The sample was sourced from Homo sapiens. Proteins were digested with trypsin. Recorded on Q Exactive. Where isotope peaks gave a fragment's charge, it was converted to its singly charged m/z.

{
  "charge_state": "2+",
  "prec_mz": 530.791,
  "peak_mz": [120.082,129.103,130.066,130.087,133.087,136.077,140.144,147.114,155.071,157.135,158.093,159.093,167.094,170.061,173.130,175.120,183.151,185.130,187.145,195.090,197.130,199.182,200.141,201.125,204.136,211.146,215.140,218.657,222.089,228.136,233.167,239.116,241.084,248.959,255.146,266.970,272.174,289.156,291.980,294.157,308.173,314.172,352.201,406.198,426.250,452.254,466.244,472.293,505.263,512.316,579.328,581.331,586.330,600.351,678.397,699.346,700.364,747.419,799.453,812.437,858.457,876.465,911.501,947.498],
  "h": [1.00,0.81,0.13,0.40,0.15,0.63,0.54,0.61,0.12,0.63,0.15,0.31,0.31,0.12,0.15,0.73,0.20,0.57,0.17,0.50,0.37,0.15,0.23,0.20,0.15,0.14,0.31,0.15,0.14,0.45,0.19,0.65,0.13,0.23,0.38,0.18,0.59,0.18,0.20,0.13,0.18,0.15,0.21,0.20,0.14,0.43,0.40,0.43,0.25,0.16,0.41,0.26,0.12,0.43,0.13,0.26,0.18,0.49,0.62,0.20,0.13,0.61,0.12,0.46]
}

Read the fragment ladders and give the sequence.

The precursor at m/z 530.791 with charge 2+ has a neutral mass of 1059.567 Da.

y ions, from the C-terminus, starting at water plus a proton (19.018):
y1 175.120: +156.102 = R
y2 272.174: +97.054 = P
y4 472.293: +200.119 = a gap (could be L/I + S, or T + V, in either order)
y5 600.351: +128.058 = Q
y6 747.419: +147.068 = F
y7 876.465: +129.046 = E
y8 947.498: +71.033 = A
Mass difference, last y ion to MH+: 113.08 = L/I

b ladder from the N-terminus, baseline proton = 1.007:
b2 185.130: +184.123 = a gap (could be A + L/I, in either order)
b3 314.172: +129.042 = E

So far the sequence reads LAEFQ[200.119]PR, with masses in place of the unread parts. L stands for leucine or isoleucine, which have the same mass.

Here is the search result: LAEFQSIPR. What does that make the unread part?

200.119 Da is SI, whose residues add up to 200.116.
The peptide's calculated mass is 1059.571 Da.

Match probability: 99%
Ion assignments:
- y1, 175.120
- y2, 272.174
- y4, 472.293
- y5, 600.351
- y6, 747.419
- y7, 876.465
- y8, 947.498
- b2, 185.130
- b3, 314.172
- y1-NH3, 158.093
- y2-NH3, 255.146
- y4-NH3 2+, 228.136
- y7-H2O, 858.457
- a2, 157.135
- Imm-F, 120.082